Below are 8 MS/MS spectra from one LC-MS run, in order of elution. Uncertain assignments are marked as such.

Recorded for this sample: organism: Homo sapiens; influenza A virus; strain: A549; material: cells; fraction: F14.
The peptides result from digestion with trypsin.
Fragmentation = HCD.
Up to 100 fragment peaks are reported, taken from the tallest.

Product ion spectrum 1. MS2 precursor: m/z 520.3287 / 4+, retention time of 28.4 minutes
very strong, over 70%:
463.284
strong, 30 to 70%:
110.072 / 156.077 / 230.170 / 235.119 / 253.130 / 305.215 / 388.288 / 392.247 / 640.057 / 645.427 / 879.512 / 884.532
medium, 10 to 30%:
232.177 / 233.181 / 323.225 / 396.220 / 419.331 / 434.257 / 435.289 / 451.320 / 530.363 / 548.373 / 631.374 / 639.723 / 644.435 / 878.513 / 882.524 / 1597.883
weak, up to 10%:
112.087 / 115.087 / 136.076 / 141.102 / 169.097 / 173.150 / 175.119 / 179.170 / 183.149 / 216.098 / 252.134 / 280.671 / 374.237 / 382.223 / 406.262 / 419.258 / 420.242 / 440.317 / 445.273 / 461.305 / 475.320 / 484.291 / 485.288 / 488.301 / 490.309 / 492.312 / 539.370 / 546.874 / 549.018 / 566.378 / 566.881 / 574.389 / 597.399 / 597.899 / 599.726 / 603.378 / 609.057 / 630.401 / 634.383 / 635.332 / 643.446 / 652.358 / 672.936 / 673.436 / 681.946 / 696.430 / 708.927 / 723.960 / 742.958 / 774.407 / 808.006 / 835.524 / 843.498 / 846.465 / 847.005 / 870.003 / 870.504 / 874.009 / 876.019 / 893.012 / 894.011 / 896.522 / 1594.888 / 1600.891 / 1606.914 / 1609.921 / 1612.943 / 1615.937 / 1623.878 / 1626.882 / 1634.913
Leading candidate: (+304.21)-ESGGRPIK(+304.21)PPK(+304.21) [high]
Modifications: a TMTpro tag on the N-terminus, a TMTpro tag on K8 and a TMTpro tag on K11; Precursor mass error: +1.3 ppm; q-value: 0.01
Annotated peaks: [(112.087, "immonium R-NH3"), (305.215, "intact tag"), (396.220, "b5 2+"), (406.262, "a1"), (434.257, "b1"), (451.320, "y1"), (530.363, "y2-H2O"), (539.370, "y4 2+"), (548.373, "y2"), (549.018, "y10 3+"), (635.332, "b4"), (644.435, "y6 2+"), (645.427, "y3"), (708.927, "b8-NH3 2+"), (774.407, "b5-NH3")]

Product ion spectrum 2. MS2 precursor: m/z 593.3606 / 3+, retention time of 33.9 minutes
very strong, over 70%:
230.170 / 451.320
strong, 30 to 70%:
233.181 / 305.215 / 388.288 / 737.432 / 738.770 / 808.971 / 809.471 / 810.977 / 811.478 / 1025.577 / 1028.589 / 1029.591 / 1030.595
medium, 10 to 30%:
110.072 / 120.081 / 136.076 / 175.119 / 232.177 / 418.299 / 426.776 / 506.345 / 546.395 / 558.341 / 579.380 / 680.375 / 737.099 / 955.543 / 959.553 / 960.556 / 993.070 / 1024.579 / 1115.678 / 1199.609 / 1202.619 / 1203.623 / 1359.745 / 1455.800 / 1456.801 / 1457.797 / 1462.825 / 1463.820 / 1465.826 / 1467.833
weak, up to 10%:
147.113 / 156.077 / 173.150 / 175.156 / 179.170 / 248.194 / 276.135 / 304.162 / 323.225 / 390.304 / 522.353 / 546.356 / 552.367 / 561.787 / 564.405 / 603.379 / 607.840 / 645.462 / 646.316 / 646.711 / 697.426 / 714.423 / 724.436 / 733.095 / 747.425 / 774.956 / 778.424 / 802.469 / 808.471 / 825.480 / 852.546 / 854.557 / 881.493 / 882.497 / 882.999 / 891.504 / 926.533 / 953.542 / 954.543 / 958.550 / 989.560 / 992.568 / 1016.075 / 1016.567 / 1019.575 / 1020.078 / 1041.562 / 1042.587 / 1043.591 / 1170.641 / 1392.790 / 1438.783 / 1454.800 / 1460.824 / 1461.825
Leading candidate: (+304.21)-K(+304.21)DTTC(+57.02)IK(+304.21) [high]
Modifications: a TMTpro tag on the N-terminus, a TMTpro tag on K1, carbamidomethylation on C5 and a TMTpro tag on K7; Precursor mass error: +0.6 ppm; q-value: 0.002
Annotated peaks: [(305.215, "intact tag"), (426.776, "b2 2+"), (451.320, "y1"), (546.395, "y2-H2O"), (564.405, "y2"), (607.840, "b5 2+"), (724.436, "y3"), (825.480, "y4"), (852.546, "b2"), (926.533, "y5"), (1041.562, "y6")]

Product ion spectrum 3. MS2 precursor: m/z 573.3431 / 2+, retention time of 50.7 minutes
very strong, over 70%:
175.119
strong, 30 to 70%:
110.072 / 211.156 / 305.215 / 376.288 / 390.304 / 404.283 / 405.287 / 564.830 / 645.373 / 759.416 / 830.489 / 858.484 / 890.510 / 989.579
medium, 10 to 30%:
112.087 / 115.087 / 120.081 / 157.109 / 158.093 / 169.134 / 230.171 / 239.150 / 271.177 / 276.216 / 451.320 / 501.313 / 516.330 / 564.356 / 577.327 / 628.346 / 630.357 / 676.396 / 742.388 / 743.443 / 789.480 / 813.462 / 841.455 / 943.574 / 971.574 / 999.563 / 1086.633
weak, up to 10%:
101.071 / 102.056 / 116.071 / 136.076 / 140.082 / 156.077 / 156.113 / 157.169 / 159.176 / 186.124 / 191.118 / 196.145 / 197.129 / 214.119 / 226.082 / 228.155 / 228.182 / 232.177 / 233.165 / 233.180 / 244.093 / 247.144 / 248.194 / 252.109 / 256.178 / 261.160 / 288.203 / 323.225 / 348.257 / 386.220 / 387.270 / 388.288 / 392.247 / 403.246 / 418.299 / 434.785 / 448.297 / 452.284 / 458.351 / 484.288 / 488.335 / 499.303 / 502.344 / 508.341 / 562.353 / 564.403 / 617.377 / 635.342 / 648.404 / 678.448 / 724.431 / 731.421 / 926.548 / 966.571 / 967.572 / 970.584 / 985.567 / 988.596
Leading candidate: unidentified

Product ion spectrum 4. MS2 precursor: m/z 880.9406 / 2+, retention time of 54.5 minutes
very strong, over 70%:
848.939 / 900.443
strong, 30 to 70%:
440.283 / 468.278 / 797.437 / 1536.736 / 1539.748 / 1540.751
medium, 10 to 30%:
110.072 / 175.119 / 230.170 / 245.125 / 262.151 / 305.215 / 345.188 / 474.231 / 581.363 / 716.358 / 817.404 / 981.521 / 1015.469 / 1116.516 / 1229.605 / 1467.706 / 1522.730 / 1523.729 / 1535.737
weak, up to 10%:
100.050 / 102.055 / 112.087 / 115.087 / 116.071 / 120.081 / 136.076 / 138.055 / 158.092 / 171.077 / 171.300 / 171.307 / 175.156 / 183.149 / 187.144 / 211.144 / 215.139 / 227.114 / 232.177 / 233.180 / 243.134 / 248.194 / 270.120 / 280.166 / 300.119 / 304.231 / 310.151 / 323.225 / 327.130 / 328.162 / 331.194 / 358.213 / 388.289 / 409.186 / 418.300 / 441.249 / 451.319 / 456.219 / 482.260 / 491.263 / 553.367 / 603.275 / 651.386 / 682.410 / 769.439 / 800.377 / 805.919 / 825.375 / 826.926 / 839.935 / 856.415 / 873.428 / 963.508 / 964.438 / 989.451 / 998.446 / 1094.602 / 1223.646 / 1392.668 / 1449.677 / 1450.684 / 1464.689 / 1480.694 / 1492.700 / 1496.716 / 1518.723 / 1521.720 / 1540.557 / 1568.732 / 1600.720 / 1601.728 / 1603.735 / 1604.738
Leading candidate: (+304.21)-YISDITPEEM(+15.99)SR [moderate]
Annotated peaks: [(102.055, "immonium E"), (112.087, "immonium R-NH3"), (136.076, "immonium Y"), (158.092, "y1-NH3"), (175.119, "y1"), (245.125, "y2-NH3"), (262.151, "y2"), (305.215, "intact tag"), (345.188, "y3-CH4SO"), (409.186, "y3"), (440.283, "a1"), (468.278, "b1"), (474.231, "y4-CH4SO"), (553.367, "a2"), (581.363, "b2"), (603.275, "y5-CH4SO"), (848.939, "parent-CH4SO 2+"), (1094.602, "b7"), (1116.516, "y10-CH4SO"), (1223.646, "b8"), (1229.605, "y11-CH4SO")]

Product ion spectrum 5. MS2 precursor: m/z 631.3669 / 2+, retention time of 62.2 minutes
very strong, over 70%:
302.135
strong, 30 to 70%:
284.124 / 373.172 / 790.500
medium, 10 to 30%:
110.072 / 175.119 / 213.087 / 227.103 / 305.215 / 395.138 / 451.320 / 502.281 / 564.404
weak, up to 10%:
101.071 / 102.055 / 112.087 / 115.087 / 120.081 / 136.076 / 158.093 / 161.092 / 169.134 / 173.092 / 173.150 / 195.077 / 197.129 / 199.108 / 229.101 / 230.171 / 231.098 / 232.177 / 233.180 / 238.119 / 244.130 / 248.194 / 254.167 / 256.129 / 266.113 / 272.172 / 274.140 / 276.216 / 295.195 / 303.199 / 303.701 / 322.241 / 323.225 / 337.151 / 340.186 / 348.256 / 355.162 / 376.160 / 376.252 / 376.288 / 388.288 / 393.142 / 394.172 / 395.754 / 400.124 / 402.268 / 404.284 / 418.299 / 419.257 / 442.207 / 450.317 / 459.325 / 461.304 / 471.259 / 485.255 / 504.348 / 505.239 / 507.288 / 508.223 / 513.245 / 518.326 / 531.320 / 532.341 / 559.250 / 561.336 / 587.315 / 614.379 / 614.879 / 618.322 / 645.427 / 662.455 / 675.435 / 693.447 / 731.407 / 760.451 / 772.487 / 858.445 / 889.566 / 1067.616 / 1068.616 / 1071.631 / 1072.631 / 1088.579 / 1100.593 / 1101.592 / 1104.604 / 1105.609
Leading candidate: (+42.01)-STAAVPELK(+304.21) [high]
Modifications: acetylation on the N-terminus and a TMTpro tag on K9; Precursor mass error: -4.6 ppm; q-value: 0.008
Annotated peaks: [(102.055, "a1"), (169.134, "internal VP-CO"), (173.092, "internal TA"), (197.129, "internal VP"), (199.108, "internal PE-CO"), (213.087, "b2-H2O"), (227.103, "internal PE"), (231.098, "b2"), (244.130, "internal TAA"), (274.140, "a3"), (284.124, "b3-H2O"), (302.135, "b3"), (305.215, "intact tag"), (340.186, "internal PEL"), (355.162, "b4-H2O"), (373.172, "b4"), (395.754, "y4 2+"), (451.320, "y1"), (564.404, "y2"), (675.435, "y3-H2O"), (693.447, "y3"), (772.487, "y4-H2O"), (790.500, "y4"), (889.566, "y5")]

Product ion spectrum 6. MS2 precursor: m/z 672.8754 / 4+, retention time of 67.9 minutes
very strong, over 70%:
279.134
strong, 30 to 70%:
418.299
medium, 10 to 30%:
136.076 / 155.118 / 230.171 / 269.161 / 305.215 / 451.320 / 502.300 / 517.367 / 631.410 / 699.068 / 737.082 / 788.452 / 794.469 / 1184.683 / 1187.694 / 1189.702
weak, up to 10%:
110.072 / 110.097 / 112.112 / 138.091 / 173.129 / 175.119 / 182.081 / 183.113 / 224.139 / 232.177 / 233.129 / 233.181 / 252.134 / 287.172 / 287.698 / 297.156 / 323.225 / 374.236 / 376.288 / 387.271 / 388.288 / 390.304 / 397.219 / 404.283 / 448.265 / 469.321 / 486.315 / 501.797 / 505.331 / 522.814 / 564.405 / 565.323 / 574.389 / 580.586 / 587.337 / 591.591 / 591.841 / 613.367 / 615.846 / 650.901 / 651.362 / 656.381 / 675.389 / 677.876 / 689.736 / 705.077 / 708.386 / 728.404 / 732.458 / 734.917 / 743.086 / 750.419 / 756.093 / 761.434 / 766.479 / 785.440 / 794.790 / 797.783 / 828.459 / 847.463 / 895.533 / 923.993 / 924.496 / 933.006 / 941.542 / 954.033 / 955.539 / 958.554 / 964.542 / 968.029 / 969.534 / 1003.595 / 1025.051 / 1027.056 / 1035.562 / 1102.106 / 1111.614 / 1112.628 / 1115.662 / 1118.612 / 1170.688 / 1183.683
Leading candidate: not identified

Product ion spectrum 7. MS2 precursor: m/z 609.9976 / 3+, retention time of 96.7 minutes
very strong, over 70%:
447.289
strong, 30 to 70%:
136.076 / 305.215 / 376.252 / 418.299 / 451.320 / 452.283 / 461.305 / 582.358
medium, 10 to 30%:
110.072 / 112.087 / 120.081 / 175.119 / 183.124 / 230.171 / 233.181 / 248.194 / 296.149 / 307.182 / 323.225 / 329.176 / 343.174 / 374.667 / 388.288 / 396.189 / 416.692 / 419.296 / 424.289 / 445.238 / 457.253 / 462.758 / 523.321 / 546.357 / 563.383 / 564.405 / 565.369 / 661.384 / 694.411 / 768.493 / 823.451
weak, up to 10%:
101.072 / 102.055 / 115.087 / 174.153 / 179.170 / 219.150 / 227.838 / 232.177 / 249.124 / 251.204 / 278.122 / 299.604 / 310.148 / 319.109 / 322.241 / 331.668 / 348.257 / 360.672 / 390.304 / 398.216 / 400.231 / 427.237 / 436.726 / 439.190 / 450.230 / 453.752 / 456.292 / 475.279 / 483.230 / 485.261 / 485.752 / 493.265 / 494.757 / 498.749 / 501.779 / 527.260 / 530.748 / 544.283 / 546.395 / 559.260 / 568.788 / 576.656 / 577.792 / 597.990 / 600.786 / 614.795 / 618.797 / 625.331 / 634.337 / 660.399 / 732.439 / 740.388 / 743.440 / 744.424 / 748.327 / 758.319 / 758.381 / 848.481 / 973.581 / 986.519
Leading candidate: no confident match

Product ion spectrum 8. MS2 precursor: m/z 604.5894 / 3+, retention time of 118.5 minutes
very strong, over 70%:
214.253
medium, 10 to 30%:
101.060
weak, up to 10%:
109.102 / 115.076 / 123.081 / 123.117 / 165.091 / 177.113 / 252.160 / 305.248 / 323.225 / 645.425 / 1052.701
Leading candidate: no reliable match